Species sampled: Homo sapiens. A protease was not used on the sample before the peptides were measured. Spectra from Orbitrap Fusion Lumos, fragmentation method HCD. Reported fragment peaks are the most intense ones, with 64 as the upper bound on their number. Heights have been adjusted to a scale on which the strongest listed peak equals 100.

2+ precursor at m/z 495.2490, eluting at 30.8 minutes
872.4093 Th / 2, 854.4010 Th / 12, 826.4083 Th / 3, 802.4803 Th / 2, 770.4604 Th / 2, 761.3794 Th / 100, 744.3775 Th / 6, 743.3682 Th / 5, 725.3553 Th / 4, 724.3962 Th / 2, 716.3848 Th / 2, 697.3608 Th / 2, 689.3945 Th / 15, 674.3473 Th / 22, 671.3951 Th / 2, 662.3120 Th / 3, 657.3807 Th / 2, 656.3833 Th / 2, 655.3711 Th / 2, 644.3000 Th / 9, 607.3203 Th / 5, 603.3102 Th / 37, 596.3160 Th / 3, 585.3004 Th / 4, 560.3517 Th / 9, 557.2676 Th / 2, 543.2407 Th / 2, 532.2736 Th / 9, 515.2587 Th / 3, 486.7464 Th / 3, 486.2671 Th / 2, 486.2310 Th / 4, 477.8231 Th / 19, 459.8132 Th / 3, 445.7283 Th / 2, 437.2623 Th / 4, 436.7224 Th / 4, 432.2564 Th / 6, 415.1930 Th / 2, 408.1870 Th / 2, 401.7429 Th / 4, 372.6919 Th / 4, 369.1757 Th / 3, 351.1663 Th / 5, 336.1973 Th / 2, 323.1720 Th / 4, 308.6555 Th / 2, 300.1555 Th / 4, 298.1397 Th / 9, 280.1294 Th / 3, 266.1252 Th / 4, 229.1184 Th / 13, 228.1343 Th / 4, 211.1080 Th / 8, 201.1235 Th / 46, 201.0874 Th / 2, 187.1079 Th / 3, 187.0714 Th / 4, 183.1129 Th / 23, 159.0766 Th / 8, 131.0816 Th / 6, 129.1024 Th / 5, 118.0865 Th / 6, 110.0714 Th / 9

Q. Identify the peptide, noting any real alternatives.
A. EVSAAREEV
Confidence: near certain
Also possible: none found

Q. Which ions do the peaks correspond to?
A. y1 (118.0865); int. SA-CO (131.0816); int. SA (159.0766); int. VS (187.1079); a2 (201.1235); b2-H2O (211.1080); b2 (229.1184); b3-H2O (298.1397); b4-H2O (369.1757); int. REE (415.1930); int. AREE (486.2310); y4 (532.2736); y5-H2O (585.3004); b6-H2O (596.3160); y5 (603.3102); y6 (674.3473); b7-H2O (725.3553); b7 (743.3682); y7 (761.3794); b8-H2O (854.4010); b8 (872.4093)
Probably mixed in: DAIEKAVSR, charge 2, m/z 494.78; its peaks: b2 (187.0714); b3 (300.1555); y4 (432.2564); y5 (560.3517); y6 (689.3945); y7 (802.4803)